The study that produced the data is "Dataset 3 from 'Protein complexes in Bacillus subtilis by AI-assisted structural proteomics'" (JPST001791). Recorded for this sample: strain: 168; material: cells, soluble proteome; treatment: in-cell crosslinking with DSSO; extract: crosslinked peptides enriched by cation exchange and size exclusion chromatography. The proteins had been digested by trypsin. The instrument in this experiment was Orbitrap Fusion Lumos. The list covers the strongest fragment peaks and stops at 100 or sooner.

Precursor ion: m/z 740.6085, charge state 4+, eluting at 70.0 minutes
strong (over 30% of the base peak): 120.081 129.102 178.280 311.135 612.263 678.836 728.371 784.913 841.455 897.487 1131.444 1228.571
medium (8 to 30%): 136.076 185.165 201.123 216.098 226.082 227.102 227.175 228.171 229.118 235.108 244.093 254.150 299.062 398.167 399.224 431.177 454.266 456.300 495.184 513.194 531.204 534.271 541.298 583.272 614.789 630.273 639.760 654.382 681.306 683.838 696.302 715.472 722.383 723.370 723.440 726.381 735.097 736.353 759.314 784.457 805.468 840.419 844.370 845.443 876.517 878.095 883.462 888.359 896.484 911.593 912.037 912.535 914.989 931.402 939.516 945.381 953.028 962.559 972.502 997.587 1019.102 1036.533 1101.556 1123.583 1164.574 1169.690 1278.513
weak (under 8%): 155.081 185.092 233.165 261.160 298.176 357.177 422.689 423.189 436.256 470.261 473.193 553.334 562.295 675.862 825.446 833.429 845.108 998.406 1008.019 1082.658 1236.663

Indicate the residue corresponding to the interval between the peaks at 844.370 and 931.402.
Spacing 87.032 -> serine (S), residue mass 87.032.

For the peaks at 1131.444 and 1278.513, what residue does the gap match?
They sit 147.069 apart, and that matches phenylalanine (F) (residue mass 147.068).

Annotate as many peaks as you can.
[(534.27, "y4"), (681.31, "y5"), (844.37, "y6"), (422.69, "y6^2+"), (931.40, "y7"), (1228.57, "y10"), (614.79, "y10^2+"), (678.84, "y11^2+"), (728.37, "y12^2+"), (784.91, "y13^2+"), (841.46, "y14^2+"), (914.99, "y15^2+"), (972.50, "y16^2+"), (1008.02, "y17^2+"), (1036.53, "y18^2+"), (531.20, "b5"), (630.27, "b6"), (759.31, "b7"), (888.36, "b8"), (945.38, "b9"), (1131.44, "b11"), (1278.51, "b12"), (1164.57, "y10-CH4SO"), (311.14, "b3-H2O"), (398.17, "b4-H2O"), (513.19, "b5-H2O"), (612.26, "b6-H2O"), (998.41, "b10-H2O"), (736.35, "precursor-NH3^4+"), (185.09, "int. PS"), (201.12, "int. SL"), (216.10, "int. QS"), (227.18, "int. LI"), (228.17, "int. VK"), (229.12, "int. VE"), (233.17, "int. FL-CO"), (244.09, "int. GAD"), (261.16, "int. FL"), (298.18, "int. PSL"), (431.18, "int. SDVE"), (120.08, "imm F"), (136.08, "imm Y"), (423.19, "y6^2+ 13C")]

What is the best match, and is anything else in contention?
EAQSDVEEGADFLIVKPSLSYM[Oxidation]DIMR (prob. 0.95) or EAQSDVEEGADFLIVKPSLSYMDIM[Oxidation]R (prob. 0.05)
The fragments leave the site open.